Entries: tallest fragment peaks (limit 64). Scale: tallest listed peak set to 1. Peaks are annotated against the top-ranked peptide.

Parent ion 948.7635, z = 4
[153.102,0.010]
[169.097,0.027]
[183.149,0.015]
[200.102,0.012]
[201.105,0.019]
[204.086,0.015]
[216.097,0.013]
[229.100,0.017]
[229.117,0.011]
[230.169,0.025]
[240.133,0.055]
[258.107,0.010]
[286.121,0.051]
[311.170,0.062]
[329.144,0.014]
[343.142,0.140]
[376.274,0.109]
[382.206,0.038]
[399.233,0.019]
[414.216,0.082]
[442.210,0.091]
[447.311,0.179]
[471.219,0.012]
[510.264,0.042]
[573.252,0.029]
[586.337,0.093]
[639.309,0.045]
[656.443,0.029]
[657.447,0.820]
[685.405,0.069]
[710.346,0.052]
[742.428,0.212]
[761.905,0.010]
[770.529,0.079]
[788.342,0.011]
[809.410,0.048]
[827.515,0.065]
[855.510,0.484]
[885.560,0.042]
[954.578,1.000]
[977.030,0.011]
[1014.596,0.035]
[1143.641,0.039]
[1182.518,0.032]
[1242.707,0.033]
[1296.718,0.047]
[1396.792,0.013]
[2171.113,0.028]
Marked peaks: 376.27 is y1; 447.31 is y2; 657.45 is y4; 770.53 is y5; 885.56 is y6; 1014.60 is y7; 1143.64 is y8; 1242.71 is y9; 586.34 is b3; 685.41 is b4; 742.43 is b5; 855.51 is b6; 954.58 is b7; 1296.72 is b11; 827.52 is a6; 169.10 is internal PA; 200.10 is internal AQ; 201.11 is internal PM-CO; 216.10 is internal SGA; 229.10 is internal PM; 229.12 is internal VE; 240.13 is internal PAA; 258.11 is internal QE; 286.12 is internal PMG; 311.17 is internal PAAA; 329.14 is internal AQE; 343.14 is internal PMGG; 382.21 is internal PAAAA; 442.21 is internal PMGGV; 510.26 is internal PAAAAQ; 573.25 is internal PMGGVM; 230.17 is whole tag
Best candidate: (tmt)-IQDVGLVPMGGVMSGAVPAAAAQEAVEEDIPIAK(tmt)
Est. probability: 90%
Elemental formula: C161[13C]8H281N39[15N]2O52S2 | Calculated monoisotopic mass: 3791.0255 Da | Precursor mass error: -0.2 ppm | Explained intensity: 90% | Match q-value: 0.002 | Source protein: Large ribosomal subunit protein bL12m (MRPL12, P52815) | Measured neutral mass: 3791.025 Da | Order not shown by the fragments: I1-D3, P8-G11, V12-A25, P31-I32

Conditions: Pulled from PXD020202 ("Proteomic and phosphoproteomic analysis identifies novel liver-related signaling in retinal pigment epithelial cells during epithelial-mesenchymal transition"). The sample analysed here came from Homo sapiens. Sample conditions: strain: hiPSC-derived retinal pigment epithelium (from IMR-90 fibroblast iPSCs); material: cells. Proteins were digested with trypsin. Instrument: Q Exactive. Multiply charged fragments may be listed at their singly charged m/z, since the data were charge-deconvoluted.